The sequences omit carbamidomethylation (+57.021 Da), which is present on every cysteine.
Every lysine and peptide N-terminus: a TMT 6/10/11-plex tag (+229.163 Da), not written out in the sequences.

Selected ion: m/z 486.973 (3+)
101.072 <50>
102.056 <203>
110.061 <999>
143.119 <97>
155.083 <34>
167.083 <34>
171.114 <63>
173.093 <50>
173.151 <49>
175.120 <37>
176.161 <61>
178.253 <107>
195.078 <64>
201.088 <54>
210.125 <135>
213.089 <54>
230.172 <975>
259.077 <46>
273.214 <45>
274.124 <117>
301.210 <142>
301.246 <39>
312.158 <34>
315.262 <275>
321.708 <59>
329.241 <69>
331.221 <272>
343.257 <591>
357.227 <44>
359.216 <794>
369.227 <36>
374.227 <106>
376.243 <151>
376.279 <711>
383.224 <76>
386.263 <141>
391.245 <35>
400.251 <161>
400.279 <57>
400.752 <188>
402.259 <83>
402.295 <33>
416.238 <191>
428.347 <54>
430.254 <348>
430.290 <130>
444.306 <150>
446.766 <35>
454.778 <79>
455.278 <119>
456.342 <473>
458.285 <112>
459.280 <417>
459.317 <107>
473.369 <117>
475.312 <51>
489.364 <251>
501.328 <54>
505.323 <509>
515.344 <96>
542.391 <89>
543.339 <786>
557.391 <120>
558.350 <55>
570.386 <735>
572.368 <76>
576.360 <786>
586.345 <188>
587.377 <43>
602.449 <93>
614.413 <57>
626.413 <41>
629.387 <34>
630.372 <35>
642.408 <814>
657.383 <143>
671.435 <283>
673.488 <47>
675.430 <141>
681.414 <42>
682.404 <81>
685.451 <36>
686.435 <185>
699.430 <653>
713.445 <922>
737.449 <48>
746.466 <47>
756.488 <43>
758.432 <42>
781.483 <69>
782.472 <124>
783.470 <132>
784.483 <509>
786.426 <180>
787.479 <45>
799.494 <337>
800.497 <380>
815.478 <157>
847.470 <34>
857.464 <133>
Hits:
#1 VEQAEALLK | 90%
Protein: ExsB family protein (Dhaf_1385, B8G2C3) | Precursor neutral mass: 1457.897 Da
Peak labels: {"101.072": "Q immonium", "102.056": "E immonium", "230.172": "cleaved tag", "301.246": "a1", "329.241": "b1", "376.279": "y1", "430.290": "a2", "458.285": "b2", "489.364": "y2", "558.350": "a3", "586.345": "b3", "602.449": "y3", "629.387": "a4", "657.383": "b4", "673.488": "y4", "758.432": "a5", "786.426": "b5", "857.464": "b6"}

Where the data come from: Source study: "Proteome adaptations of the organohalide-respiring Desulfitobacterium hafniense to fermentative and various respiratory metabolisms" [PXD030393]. The sample was obtained from Desulfitobacterium hafniense DCB-2. Conditions of this sample: strain: DCB-2; material: cells; extract: OFF-Gel peptide fraction; fraction: 02. The proteins underwent trypsin digestion. MS/MS on Orbitrap Fusion Lumos, fragmentation by HCD.